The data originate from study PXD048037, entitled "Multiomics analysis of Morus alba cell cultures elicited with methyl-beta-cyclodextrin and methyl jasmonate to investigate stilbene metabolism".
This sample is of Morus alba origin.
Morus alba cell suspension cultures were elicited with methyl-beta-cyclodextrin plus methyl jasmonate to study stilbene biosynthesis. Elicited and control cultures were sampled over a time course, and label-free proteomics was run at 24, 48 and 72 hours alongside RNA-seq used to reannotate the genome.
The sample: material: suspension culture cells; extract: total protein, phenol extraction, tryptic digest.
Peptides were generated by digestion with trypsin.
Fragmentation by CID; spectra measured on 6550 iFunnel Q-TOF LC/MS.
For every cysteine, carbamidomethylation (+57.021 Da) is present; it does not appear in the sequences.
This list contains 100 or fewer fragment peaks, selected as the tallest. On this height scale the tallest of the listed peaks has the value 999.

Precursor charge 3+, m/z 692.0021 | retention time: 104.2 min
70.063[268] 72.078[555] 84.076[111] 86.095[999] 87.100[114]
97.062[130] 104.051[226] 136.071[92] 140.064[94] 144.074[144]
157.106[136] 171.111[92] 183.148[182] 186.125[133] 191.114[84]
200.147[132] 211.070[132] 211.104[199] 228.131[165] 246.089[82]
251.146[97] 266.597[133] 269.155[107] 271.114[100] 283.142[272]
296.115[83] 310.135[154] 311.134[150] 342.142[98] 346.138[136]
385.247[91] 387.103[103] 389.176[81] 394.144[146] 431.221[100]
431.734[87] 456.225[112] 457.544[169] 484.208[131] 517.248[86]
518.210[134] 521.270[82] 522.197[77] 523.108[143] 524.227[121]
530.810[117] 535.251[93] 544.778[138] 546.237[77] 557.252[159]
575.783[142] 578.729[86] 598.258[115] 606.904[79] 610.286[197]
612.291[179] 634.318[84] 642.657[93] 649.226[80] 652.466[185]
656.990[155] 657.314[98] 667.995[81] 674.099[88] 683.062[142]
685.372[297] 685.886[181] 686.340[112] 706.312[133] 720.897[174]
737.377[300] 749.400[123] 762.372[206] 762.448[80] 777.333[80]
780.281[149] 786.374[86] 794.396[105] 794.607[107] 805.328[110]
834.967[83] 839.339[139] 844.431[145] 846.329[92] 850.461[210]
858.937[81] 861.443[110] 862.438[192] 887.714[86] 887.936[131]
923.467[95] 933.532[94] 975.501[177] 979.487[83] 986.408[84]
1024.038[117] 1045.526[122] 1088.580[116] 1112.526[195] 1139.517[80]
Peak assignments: [(535.251, "y4"), (634.318, "y5 +V"), (762.372, "y6 +Q"), (861.443, "y7 +V"), (431.221, "y7 2+"), (975.501, "y8 +N"), (1088.580, "y9 +L"), (544.778, "y9 2+"), (311.134, "b2 +YF"), (610.286, "b5 +GEL"), (986.408, "b8 +MNM"), (389.176, "y3-H2O"), (517.248, "y4-H2O"), (844.431, "y7-NH3"), (283.142, "a2"), (72.078, "immonium V"), (86.095, "immonium L/I"), (104.051, "immonium M"), (87.100, "immonium L/I isotope")]
ID: YFGELMNMLNVQVQEMK
Estimated confidence: 99%
Modified residues: none | Error: +5.4 ppm | Bonds covered: 8 of 16 | Precursor neutral mass: 2072.984 Da